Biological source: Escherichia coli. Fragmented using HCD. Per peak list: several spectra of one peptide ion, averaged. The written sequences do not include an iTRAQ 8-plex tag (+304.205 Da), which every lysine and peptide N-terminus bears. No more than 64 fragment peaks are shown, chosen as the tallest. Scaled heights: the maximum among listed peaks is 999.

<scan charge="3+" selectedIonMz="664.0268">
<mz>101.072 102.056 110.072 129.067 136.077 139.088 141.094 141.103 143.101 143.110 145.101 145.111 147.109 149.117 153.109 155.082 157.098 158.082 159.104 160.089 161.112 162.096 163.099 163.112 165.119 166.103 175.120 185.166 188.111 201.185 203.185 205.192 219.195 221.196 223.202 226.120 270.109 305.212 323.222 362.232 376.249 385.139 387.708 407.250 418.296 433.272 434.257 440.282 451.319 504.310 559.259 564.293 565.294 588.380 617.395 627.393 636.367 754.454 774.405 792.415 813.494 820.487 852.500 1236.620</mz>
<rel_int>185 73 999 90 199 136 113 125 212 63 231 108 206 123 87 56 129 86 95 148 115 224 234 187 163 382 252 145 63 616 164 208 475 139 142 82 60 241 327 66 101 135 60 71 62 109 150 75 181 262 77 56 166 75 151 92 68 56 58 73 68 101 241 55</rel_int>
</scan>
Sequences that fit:
#1 QAIHPGDDPQPLIER (confidence 99%)
Modified residues: only the fixed ones
Chemical formula: C80[13C]7H140N25[15N]O27
Calculated mass: 1989.0586 Da
Share of listed intensity explained: 28%
Backbone bonds with an ion: 7 of 14
Protein match: 2-oxoadipate dioxygenase/decarboxylase (ydcJ, P76097)
Position in protein: 361-375
Residues the ladder does not order: P5-D8, P9-Q10, P11-E14
Fragment assignments: 101.072 is Q immonium, 102.056 is E immonium, 110.072 is H immonium, 175.120 is y1, 270.109 is int PGD, 305.212 is cleaved tag, 385.139 is int PGDD, 433.272 is b1, 504.310 is b2, 617.395 is b3, 627.393 is y5, 754.454 is b4, 852.500 is y7, 1236.620 is y11